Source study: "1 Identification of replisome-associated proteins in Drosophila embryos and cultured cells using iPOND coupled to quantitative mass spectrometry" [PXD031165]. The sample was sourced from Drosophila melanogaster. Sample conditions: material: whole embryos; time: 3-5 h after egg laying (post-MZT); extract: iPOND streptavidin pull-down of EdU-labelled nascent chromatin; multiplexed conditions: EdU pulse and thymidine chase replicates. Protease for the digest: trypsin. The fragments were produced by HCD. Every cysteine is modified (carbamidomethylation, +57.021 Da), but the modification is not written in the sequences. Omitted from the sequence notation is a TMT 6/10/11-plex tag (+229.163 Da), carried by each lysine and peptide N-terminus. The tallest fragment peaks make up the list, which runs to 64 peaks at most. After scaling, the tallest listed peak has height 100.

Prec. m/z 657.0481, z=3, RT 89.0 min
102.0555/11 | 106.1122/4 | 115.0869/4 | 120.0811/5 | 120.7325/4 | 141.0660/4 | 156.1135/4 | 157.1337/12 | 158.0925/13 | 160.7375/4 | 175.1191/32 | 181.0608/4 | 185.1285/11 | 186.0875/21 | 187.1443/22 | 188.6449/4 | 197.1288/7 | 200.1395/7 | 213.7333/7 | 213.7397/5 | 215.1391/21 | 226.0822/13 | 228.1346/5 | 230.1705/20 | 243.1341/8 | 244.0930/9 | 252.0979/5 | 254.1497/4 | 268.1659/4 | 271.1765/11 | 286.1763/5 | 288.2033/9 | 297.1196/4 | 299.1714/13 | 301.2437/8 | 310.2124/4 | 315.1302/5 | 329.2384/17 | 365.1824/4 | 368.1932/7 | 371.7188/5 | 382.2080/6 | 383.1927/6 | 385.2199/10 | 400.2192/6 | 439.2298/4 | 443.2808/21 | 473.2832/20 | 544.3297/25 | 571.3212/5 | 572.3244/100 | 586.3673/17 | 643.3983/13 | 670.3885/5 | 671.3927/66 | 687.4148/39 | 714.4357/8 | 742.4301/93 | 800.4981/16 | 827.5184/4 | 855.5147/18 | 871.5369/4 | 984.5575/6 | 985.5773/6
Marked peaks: b3 at 572.3244, b5 at 742.4301, b4 at 671.3927, y6 at 687.4148, y1 at 175.1191, a3 at 544.3297, int. LT-CO at 187.1443, b2 at 443.2808, int. LT at 215.1391, int. NA at 186.0875, tag ion at 230.1705, y4 at 473.2832, b6 at 855.5147, y5 at 586.3673, b1 at 329.2384, y7 at 800.4981, y1-NH3 at 158.0925, int. NAL at 299.1714, int. NE-H2O at 226.0822, a4 at 643.3983, int. AL-CO at 157.1337, int. AL at 185.1285, E immonium at 102.0555, y2-NH3 at 271.1765, y3-NH3 at 385.2199, int. NE at 244.0930, y2 at 288.2033, a5 at 714.4357, int. LE at 243.1341, a1 at 301.2437, int. LT-H2O at 197.1288, int. NL-CO at 200.1395, b7 at 984.5575, int. NALT at 400.2192, y9 at 985.5773, int. ALT at 286.1763, int. NL at 228.1346, int. ENA at 315.1302, y6-NH3 at 670.3885, int. ENA-H2O at 297.1196, y8 at 871.5369, int. ALT-H2O at 268.1659, a6 at 827.5184
Likeliest peptide: VNEVALENALTIANLR
Confidence: 0.99
Alternatives: none
Mods: only the fixed ones
Precursor error: +0.9 ppm
Intensity explained: 88%
Bonds covered: 14 of 15
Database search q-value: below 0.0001
Organism: Drosophila melanogaster
Residues whose order the peaks leave open: A13-N14